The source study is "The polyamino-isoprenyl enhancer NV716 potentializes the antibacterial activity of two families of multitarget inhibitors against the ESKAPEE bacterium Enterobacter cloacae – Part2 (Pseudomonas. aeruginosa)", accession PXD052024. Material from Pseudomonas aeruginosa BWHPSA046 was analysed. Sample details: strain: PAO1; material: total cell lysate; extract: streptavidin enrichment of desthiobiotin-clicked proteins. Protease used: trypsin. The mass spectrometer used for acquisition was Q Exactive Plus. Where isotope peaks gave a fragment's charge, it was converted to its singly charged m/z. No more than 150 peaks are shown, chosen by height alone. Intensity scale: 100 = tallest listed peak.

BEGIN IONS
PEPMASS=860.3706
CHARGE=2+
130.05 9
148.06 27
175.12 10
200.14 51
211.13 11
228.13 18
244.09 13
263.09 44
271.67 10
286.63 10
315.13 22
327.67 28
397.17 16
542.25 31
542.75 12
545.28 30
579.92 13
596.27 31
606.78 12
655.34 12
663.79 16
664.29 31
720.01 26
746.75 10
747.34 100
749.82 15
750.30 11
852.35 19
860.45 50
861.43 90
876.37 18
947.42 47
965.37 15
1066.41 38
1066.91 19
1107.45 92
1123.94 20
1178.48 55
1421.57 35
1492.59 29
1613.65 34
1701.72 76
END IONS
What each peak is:
y1	175.12
a2	200.14
b2	228.13
internal DQ	244.09
internal ADQ	315.13
b4-NH3	397.17
y4	545.28
b6-NH3	596.27
y6	747.34
y7	876.37
y8	947.42
y9	1107.45
y10	1178.48
y12	1421.57
Interpretation: QVADQAC(+57.02)AESDQQNR
Reliability: 0.99
Modifications: carbamidomethylation on C7
Monoisotopic mass: 1718.7278 Da
Precursor mass error: -0.7 ppm
Share of listed intensity explained: 43%
Bond coverage: 9 of 14
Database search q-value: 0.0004
Measured neutral mass: 1718.727 Da